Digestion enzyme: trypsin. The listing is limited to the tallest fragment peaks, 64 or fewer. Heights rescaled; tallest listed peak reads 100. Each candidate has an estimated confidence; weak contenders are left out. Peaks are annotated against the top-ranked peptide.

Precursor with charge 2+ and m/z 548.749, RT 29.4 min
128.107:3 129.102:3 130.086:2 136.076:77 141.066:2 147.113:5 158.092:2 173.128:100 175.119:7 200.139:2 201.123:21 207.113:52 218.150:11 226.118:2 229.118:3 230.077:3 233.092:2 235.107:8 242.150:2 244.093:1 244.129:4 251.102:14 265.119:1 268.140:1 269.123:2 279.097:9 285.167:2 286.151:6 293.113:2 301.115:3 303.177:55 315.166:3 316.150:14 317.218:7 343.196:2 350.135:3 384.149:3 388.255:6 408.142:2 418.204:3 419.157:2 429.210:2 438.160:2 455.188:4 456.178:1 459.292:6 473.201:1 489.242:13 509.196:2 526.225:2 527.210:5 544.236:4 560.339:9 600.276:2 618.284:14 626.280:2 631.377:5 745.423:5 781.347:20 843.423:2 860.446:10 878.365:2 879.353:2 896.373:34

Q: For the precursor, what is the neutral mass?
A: The neutral mass is 1095.483 Da, from (m/z − 1.00728) × 2.

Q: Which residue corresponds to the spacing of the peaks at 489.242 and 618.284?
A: The gap equals 129.042 and corresponds to glutamate (E), which has a residue mass of 129.043.

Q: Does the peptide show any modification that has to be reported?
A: Nope.

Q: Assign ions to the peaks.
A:
136.076 imm Y
158.092 y1-NH3
173.128 a2
175.119 y1
201.123 b2
229.118 int LD
244.093 int DQ
251.102 int DY-CO
265.119 int YE-CO
279.097 int DY
285.167 y2-H2O
286.151 y2-NH3
293.113 int YE
303.177 y2
316.150 b3
408.142 int DYE
418.204 y3
489.242 y4
600.276 y5-H2O
618.284 y5
781.347 y6
878.365 y7-H2O
879.353 y7-NH3
896.373 y7

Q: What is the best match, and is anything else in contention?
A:
#1 SLDYEADQR, 99%

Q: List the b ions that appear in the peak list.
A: b2 and b3.